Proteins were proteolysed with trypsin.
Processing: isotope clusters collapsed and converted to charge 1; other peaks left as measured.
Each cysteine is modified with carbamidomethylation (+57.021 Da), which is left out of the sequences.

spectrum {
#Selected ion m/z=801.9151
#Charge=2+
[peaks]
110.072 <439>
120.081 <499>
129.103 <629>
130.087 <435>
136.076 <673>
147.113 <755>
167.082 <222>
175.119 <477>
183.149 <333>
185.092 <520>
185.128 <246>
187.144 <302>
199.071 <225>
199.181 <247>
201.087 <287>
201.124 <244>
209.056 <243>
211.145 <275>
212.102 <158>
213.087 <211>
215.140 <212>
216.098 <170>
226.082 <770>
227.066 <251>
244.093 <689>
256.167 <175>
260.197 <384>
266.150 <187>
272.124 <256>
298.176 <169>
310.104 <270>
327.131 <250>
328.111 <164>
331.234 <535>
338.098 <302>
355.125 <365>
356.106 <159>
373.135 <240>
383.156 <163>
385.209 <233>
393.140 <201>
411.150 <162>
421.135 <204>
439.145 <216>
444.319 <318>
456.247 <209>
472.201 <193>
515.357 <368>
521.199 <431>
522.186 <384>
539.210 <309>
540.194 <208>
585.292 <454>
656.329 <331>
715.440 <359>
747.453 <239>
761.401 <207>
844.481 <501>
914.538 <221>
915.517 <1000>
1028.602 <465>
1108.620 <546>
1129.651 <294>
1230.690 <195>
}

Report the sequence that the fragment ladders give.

The neutral mass is 1601.816 Da for the 2+ precursor at m/z 801.9151.

y series, C-terminal residue first, counted from water plus a proton (19.018):
y1 147.113: +128.095 = K
y2 260.197: +113.084 = L/I
y3 331.234: +71.037 = A
y4 444.319: +113.085 = L/I
y5 515.357: +71.038 = A
y7 715.440: +200.083 = possibly A + E
y8 844.481: +129.041 = E
y9 915.517: +71.036 = A
y10 1028.602: +113.085 = L/I
y11 1129.651: +101.049 = T
y12 1230.690: +101.039 = T
Delta mass, final y ion to intact peptide (MH+): 372.13 = a stretch that the mass alone does not identify

b-ion ladder, read starting at the N-terminus, from a single proton (1.007):
b2 244.093: +243.086 = possibly D + Q, or E + N, or G + W
b3 373.135: +129.042 = E

What the steps support is [243.086 Da]ETTLAE[200.083 Da]ALALK; they leave the rest open. Each L may be isoleucine.

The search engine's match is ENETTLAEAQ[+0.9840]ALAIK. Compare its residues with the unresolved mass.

EN weighs 243.086, for the gap of 243.086.
AQ[+0.9840] weighs 200.080, for the gap of 200.083.
The whole peptide comes to 1601.815 Da, against 1601.816 measured.

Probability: 98%
Identified fragments:
915.517 → y9
226.082 → b2-H2O
147.113 → y1
244.093 → b2
129.103 → y1-H2O
331.234 → y3
844.481 → y8
1028.602 → y10
130.087 → y1-NH3
260.197 → y2
515.357 → y5
355.125 → b3-H2O
715.440 → y7
444.319 → y4
1129.651 → y11
272.124 → internal AEA
227.066 → b2-NH3
373.135 → b3
385.209 → internal LAEA
1230.690 → y12
256.167 → internal ALA
216.098 → a2
356.106 → b3-NH3